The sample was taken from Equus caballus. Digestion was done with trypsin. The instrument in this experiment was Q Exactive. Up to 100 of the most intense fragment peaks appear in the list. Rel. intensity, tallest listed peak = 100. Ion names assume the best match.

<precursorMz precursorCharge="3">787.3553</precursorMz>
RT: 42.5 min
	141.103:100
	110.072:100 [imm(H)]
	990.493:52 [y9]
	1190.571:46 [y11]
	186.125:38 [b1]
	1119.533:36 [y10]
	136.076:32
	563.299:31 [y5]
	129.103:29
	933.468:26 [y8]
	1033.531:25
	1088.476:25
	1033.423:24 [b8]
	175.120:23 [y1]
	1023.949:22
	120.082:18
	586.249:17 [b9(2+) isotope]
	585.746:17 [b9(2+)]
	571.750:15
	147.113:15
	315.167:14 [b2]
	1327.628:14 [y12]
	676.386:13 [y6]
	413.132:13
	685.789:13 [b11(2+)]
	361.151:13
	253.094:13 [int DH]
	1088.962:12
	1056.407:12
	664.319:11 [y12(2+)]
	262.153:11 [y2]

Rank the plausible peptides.
[Carbamidomethyl]-KEDSC[Carbamidomethyl]QLDHAEGPC[Carbamidomethyl]LGMISR
Reliability: 85%
Runners-up: anything else (prob. 15%)